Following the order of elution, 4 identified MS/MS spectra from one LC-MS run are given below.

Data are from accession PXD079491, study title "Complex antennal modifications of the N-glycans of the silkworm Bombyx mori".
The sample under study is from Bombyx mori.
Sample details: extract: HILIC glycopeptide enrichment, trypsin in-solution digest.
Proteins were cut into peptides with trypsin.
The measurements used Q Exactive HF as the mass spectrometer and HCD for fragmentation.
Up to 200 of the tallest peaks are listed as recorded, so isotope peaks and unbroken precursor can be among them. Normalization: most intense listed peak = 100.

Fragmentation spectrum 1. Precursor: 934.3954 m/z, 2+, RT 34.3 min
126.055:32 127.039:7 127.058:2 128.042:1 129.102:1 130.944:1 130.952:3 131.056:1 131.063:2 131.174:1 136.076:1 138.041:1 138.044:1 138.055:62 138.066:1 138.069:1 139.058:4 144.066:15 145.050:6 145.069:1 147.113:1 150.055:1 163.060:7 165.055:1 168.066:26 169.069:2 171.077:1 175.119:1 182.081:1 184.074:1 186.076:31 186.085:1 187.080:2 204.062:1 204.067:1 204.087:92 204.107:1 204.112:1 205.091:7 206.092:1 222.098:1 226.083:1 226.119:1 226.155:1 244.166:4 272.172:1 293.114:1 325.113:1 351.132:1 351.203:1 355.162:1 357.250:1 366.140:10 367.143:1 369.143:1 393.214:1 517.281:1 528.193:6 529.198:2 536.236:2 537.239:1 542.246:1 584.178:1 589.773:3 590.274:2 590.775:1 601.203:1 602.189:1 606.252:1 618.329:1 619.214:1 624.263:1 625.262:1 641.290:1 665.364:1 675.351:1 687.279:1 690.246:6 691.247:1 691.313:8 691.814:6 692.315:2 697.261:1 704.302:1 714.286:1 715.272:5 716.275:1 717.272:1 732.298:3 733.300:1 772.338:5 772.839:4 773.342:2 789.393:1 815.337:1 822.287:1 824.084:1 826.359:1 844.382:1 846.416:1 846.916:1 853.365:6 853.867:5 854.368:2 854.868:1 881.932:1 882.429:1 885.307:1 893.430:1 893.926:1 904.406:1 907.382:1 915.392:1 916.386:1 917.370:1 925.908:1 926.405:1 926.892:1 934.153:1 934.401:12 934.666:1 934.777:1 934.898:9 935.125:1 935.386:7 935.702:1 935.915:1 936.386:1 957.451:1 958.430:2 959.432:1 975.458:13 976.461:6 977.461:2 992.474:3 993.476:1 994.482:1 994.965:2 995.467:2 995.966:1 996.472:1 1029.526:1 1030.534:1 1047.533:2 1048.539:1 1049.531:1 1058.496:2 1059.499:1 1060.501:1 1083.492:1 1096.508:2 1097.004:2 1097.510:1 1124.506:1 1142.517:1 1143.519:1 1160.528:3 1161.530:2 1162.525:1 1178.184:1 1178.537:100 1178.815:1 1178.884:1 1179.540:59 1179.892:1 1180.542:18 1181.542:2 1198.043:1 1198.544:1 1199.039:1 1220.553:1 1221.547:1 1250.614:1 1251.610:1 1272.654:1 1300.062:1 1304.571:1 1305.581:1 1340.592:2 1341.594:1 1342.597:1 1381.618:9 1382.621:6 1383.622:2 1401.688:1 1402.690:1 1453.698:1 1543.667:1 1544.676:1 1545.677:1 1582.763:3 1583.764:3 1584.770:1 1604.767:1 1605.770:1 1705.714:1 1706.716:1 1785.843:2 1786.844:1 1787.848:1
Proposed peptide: ADN[Glycan:HexNAc2Hex3]GTC[Carbamidomethyl]IPK
Probability correct: 90%
Close rivals: none
Precursor error: +5.3 ppm; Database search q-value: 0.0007; Source protein: Zonadhesin-like (A0A8R2R4Q9)
Ions assigned:
244.166: y2
517.281: y4
789.393: y7
619.214: b6
732.298: b7
129.102: y1-H2O
226.155: y2-H2O
602.189: b6-NH3
714.286: b7-H2O
715.272: b7-NH3
704.302: a7
138.055: HexNAc fragment oxonium
144.066: HexNAc fragment oxonium
168.066: HexNAc-2H2O oxonium
186.076: HexNAc-H2O oxonium
204.087: HexNAc oxonium
366.140: HexHexNAc oxonium
528.193: Hex2HexNAc oxonium
589.773: Y1^2
691.313: Y2^2
772.338: Y3^2
853.365: Y4^2
975.458: Y0
1178.537: Y1
1381.618: Y2
1543.667: Y3
139.058: HexNAc fragment oxonium 13C
145.069: HexNAc fragment oxonium 13C
169.069: HexNAc-2H2O oxonium 13C
187.080: HexNAc-H2O oxonium 13C
205.091: HexNAc oxonium 13C
206.092: HexNAc oxonium 13C2
367.143: HexHexNAc oxonium 13C
529.198: Hex2HexNAc oxonium 13C
590.274: Y1^2 13C
590.775: Y1^2 13C2
691.814: Y2^2 13C
692.315: Y2^2 13C2
716.275: b7-NH3 13C
733.300: b7 13C
772.839: Y3^2 13C
773.342: Y3^2 13C2
853.867: Y4^2 13C
854.368: Y4^2 13C2
854.868: Y4^2 13C3
976.461: Y0 13C
977.461: Y0 13C2
1179.540: Y1 13C
1180.542: Y1 13C2
1181.542: Y1 13C3
1382.621: Y2 13C
1383.622: Y2 13C2
1544.676: Y3 13C
1545.677: Y3 13C2

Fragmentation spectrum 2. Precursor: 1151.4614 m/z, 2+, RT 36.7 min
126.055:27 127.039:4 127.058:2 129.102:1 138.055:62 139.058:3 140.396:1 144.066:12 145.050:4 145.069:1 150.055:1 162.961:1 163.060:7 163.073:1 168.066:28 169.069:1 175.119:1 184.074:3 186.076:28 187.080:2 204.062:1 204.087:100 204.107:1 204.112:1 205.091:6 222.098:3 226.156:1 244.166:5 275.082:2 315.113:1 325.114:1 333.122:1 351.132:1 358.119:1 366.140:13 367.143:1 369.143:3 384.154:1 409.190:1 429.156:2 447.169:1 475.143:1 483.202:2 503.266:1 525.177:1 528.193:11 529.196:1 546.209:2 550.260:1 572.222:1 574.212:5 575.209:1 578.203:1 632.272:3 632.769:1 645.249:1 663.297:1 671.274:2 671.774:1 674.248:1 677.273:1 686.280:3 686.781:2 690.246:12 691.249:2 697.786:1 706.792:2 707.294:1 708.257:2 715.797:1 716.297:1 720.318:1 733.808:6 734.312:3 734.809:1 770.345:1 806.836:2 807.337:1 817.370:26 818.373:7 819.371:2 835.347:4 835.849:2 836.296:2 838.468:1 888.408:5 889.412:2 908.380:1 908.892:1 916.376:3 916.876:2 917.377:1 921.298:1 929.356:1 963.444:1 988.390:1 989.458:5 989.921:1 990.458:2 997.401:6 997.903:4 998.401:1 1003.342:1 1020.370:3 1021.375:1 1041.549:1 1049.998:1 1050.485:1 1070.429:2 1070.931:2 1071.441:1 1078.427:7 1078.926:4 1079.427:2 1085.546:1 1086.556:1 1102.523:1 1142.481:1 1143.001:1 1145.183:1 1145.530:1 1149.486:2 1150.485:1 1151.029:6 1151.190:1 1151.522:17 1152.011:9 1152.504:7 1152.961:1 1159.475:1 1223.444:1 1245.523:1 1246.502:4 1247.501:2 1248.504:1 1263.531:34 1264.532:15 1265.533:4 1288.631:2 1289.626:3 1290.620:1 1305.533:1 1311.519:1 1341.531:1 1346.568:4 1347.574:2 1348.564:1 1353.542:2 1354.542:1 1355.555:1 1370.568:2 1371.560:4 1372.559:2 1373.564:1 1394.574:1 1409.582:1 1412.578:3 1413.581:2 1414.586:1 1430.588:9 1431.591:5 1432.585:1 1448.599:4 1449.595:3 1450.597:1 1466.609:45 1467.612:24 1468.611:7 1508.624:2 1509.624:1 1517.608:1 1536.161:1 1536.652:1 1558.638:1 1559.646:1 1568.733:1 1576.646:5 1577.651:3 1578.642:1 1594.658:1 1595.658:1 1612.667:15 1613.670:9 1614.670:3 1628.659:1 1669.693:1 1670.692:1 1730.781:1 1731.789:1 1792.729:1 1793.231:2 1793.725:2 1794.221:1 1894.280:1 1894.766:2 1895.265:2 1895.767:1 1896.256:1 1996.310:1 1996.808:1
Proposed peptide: N[Glycan:HexNAc2Hex3Fuc1]C[Carbamidomethyl]TAPGC[Carbamidomethyl]C[Carbamidomethyl]VPK
Probability correct: 90%
Close rivals: none
Precursor error: +5.4 ppm; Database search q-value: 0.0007; Source protein: Collagen IV NC1 domain-containing protein (692625, A0A8R2M9X2); Location: 99-109
Ions assigned:
244.166: y2
503.266: y4
817.370: y7
888.408: y8
989.458: y9
1149.486: y10
275.082: b2
1020.370: b9
129.102: y1-H2O
226.156: y2-H2O
429.156: b4-H2O
138.055: HexNAc fragment oxonium
144.066: HexNAc fragment oxonium
168.066: HexNAc-2H2O oxonium
186.076: HexNAc-H2O oxonium
204.087: HexNAc oxonium
366.140: HexHexNAc oxonium
528.193: Hex2HexNAc oxonium
632.272: Y0^2
733.808: Y1^2
806.836: Y1+Fuc^2
835.347: Y2^2
916.376: Y3^2
997.401: Y4^2
1078.427: Y5^2
1263.531: Y0
1466.609: Y1
1612.667: Y1+Fuc
315.113: internal-PGC[Carbamidomethyl]
333.122: internal-C[Carbamidomethyl]TA
475.143: internal-PGC[Carbamidomethyl]C[Carbamidomethyl]
574.212: internal-PGC[Carbamidomethyl]C[Carbamidomethyl]V
139.058: HexNAc fragment oxonium 13C
145.069: HexNAc fragment oxonium 13C
169.069: HexNAc-2H2O oxonium 13C
187.080: HexNAc-H2O oxonium 13C
205.091: HexNAc oxonium 13C
367.143: HexHexNAc oxonium 13C
529.196: Hex2HexNAc oxonium 13C
632.769: Y0^2 13C
734.312: Y1^2 13C
734.809: Y1^2 13C2
807.337: Y1+Fuc^2 13C
818.373: y7 13C
819.371: y7 13C2
835.849: Y2^2 13C
889.412: y8 13C
916.876: Y3^2 13C
917.377: Y3^2 13C2
990.458: y9 13C
997.903: Y4^2 13C
998.401: Y4^2 13C2
1021.375: b9 13C
1078.926: Y5^2 13C
1079.427: Y5^2 13C2
1150.485: y10 13C
1264.532: Y0 13C
1265.533: Y0 13C2
1467.612: Y1 13C
1468.611: Y1 13C2
1613.670: Y1+Fuc 13C
1614.670: Y1+Fuc 13C2

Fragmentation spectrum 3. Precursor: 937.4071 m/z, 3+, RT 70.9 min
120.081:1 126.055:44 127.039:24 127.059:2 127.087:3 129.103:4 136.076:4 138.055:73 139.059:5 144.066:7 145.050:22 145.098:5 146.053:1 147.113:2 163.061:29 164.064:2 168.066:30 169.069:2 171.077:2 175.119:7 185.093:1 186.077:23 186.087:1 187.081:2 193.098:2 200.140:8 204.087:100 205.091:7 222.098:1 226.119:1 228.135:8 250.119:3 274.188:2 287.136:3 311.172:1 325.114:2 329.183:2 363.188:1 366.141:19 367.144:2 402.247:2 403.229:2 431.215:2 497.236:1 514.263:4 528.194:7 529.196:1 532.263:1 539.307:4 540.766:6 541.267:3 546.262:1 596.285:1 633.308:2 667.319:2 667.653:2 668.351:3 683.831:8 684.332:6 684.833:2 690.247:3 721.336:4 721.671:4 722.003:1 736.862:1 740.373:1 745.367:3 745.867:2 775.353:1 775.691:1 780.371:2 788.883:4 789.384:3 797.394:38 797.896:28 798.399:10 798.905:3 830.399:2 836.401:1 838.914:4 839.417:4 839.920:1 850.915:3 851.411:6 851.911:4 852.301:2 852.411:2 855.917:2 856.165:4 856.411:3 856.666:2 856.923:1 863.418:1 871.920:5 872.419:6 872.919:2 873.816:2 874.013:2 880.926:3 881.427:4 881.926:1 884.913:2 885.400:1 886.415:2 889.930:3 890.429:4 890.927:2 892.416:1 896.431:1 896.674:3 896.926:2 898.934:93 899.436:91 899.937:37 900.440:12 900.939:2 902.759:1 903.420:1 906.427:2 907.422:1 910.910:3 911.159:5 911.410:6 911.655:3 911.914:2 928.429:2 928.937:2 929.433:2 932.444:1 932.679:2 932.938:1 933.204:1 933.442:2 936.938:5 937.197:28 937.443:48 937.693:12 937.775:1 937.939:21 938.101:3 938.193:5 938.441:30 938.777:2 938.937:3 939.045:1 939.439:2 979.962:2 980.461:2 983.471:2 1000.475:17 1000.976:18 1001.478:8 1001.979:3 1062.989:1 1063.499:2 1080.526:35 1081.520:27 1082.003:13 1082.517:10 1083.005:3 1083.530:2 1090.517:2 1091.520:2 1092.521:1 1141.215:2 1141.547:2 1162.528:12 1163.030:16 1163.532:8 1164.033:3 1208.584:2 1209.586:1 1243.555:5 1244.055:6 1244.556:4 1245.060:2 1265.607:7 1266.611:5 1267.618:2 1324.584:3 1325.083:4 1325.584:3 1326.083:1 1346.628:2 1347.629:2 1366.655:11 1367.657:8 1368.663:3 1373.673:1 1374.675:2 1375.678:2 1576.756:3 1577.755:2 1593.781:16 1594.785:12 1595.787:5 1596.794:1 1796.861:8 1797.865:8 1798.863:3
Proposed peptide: N[Glycan:HexNAc2Hex5]ITGQPWEEHQVR
Probability correct: 90%
Close rivals: none
Precursor error: +2.5 ppm; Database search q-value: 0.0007
Ions assigned:
175.119: y1
274.188: y2
402.247: y3
539.307: y4
668.351: y5
983.471: y7
1080.526: y8
540.766: y8^2
1208.584: y9
1265.607: y10
633.308: y10^2
1366.655: y11
683.831: y11^2
740.373: y12^2
228.135: b2
329.183: b3
514.263: b5
797.394: b7
780.371: b7-NH3
200.140: a2
138.055: HexNAc fragment oxonium
144.066: HexNAc fragment oxonium
168.066: HexNAc-2H2O oxonium
186.077: HexNAc-H2O oxonium
204.087: HexNAc oxonium
366.141: HexHexNAc oxonium
528.194: Hex2HexNAc oxonium
667.319: Y2^3
721.336: Y3^3
775.353: Y4^3
898.934: Y1^2
1000.475: Y2^2
1162.528: Y4^2
1243.555: Y5^2
1593.781: Y0
1796.861: Y1
186.087: internal-GQ
226.119: internal-QP
287.136: internal-TGQ
139.059: HexNAc fragment oxonium 13C
169.069: HexNAc-2H2O oxonium 13C
187.081: HexNAc-H2O oxonium 13C
205.091: HexNAc oxonium 13C
367.144: HexHexNAc oxonium 13C
529.196: Hex2HexNAc oxonium 13C
541.267: y8^2 13C
667.653: Y2^3 13C
684.332: y11^2 13C
684.833: y11^2 13C2
721.671: Y3^3 13C
722.003: Y3^3 13C2
775.691: Y4^3 13C
798.399: b7 13C
899.436: Y1^2 13C
899.937: Y1^2 13C2
900.440: Y1^2 13C3
1000.976: Y2^2 13C
1001.478: Y2^2 13C2
1001.979: Y2^2 13C3
1081.520: y8 13C
1082.517: y8 13C2
1083.530: y8 13C3
1163.030: Y4^2 13C
1163.532: Y4^2 13C2
1164.033: Y4^2 13C3
1209.586: y9 13C
1244.055: Y5^2 13C
1244.556: Y5^2 13C2
1245.060: Y5^2 13C3
1266.611: y10 13C
1267.618: y10 13C2
1367.657: y11 13C
1368.663: y11 13C2
1594.785: Y0 13C
1595.787: Y0 13C2
1596.794: Y0 13C3
1797.865: Y1 13C
1798.863: Y1 13C2

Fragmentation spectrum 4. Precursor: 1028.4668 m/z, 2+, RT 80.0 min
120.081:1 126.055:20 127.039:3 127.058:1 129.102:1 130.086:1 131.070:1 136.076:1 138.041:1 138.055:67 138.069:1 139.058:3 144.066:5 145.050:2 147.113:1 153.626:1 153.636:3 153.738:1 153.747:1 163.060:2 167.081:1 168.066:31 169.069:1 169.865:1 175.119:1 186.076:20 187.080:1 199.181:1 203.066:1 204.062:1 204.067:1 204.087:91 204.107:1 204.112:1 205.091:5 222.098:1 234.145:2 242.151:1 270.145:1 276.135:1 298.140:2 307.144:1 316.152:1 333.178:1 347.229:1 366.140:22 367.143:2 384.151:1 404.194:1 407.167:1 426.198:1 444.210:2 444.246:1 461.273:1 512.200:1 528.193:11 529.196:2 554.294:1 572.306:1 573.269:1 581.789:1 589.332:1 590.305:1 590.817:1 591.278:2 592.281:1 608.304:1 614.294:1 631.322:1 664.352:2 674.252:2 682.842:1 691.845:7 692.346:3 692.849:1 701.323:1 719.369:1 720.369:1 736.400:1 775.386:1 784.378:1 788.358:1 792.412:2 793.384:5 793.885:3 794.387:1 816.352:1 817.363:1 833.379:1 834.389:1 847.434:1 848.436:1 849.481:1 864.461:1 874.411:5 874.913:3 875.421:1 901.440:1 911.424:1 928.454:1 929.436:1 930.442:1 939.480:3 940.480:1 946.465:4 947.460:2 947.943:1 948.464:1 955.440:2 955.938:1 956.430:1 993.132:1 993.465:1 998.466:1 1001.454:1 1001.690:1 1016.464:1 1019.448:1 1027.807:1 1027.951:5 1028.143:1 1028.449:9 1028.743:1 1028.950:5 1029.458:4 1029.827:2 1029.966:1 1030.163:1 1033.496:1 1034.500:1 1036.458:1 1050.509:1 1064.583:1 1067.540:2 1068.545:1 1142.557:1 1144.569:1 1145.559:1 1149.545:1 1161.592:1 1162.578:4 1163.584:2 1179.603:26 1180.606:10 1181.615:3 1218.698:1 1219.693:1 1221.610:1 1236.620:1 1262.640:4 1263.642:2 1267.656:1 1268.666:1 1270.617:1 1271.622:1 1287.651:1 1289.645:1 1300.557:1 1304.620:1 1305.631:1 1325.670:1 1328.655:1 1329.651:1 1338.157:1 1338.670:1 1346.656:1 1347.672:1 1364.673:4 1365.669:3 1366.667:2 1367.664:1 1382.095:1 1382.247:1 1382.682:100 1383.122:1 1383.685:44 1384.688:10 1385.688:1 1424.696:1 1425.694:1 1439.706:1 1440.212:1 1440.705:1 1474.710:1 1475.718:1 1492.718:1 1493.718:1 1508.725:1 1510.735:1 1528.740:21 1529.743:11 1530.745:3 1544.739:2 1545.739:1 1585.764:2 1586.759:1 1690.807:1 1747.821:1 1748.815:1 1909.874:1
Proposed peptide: DSIQFQN[Glycan:HexNAc2Hex2Fuc1]LSK
Probability correct: 90%
Close rivals: none
Precursor error: +1.7 ppm; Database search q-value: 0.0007
Ions assigned:
147.113: y1
234.145: y2
461.273: y4
736.400: y6
316.152: b3
444.210: b4
591.278: b5
833.379: b7
946.465: b8
129.102: y1-H2O
719.369: y6-NH3
847.434: y7-NH3
298.140: b3-H2O
929.436: b8-NH3
138.055: HexNAc fragment oxonium
144.066: HexNAc fragment oxonium
168.066: HexNAc-2H2O oxonium
186.076: HexNAc-H2O oxonium
204.087: HexNAc oxonium
366.140: HexHexNAc oxonium
528.193: Hex2HexNAc oxonium
691.845: Y1^2
793.384: Y2^2
874.411: Y3^2
955.440: Y4^2
1179.603: Y0
1382.682: Y1
1528.740: Y1+Fuc
1585.764: Y2
1747.821: Y3
242.151: internal-IQ
276.135: internal-QF
404.194: internal-QFQ
139.058: HexNAc fragment oxonium 13C
169.069: HexNAc-2H2O oxonium 13C
187.080: HexNAc-H2O oxonium 13C
205.091: HexNAc oxonium 13C
367.143: HexHexNAc oxonium 13C
529.196: Hex2HexNAc oxonium 13C
592.281: b5 13C
692.346: Y1^2 13C
692.849: Y1^2 13C2
720.369: y6-NH3 13C
793.885: Y2^2 13C
794.387: Y2^2 13C2
834.389: b7 13C
848.436: y7-NH3 13C
874.913: Y3^2 13C
875.421: Y3^2 13C2
930.442: b8-NH3 13C
947.460: b8 13C
948.464: b8 13C2
955.938: Y4^2 13C
1180.606: Y0 13C
1181.615: Y0 13C2
1383.685: Y1 13C
1384.688: Y1 13C2
1385.688: Y1 13C3
1529.743: Y1+Fuc 13C
1530.745: Y1+Fuc 13C2
1586.759: Y2 13C
1748.815: Y3 13C